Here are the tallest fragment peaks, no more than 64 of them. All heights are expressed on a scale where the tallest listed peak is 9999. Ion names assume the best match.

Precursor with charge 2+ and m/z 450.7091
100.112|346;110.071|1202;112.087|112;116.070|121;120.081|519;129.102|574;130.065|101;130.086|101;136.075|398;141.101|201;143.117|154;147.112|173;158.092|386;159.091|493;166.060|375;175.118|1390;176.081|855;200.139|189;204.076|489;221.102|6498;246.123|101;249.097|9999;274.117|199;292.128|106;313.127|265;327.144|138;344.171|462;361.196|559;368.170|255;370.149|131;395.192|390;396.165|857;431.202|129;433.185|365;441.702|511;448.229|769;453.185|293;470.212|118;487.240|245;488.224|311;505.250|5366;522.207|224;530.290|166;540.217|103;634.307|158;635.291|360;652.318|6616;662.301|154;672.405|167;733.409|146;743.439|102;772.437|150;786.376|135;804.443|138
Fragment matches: imm(H) (110.07), imm(R-17) (112.09), imm(F) (120.08), y1-17 (158.09), imm(W) (159.09), y1 (175.12), a2 (221.10), internal SW-28 (246.12), b2 (249.10), internal SW (274.12), internal FGS (292.13), y2-17 (344.17), y2 (361.20), a3 (368.17), y6^2 (395.19), b3 (396.17), y3-17 (431.20), p-18^2 (441.70), y3 (448.23), b4 (453.19), y4-18 (487.24), y4-17 (488.22), y4 (505.25), b5-18 (522.21), b5 (540.22), y5-18 (634.31), y5-17 (635.29), y5 (652.32)
Sequence: [Gln->pyro-Glu]-QHFGSWR (confidence 99%)
Modified residues: cyclisation to pyroglutamate on the N-terminus
Chemical formula: C42H53N13O10
Monoisotopic mass: 899.4038 Da
Error: -0.2 ppm
Cleavages seen: 6 of 6
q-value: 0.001
From protein: Enoyl-[acyl-carrier-protein] reductase, mitochondrial (mecr, Q54YT4)
Protein positions: 109-115
Species: Dictyostelium discoideum
Stretches of unproven order: none

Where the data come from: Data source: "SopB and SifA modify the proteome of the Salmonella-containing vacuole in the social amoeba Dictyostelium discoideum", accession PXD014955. Species in the dataset: Dictyostelium discoideum and Salmonella enterica subsp. enterica serovar Typhimurium str. 14028S. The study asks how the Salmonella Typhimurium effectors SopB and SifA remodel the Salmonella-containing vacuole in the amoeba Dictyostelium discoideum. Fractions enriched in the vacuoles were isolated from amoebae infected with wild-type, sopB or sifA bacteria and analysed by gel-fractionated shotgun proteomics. Experimental condition: fraction: gel slice 7. Digestion protease: trypsin. The instrument was Q Exactive, and the fragmentation method was HCD.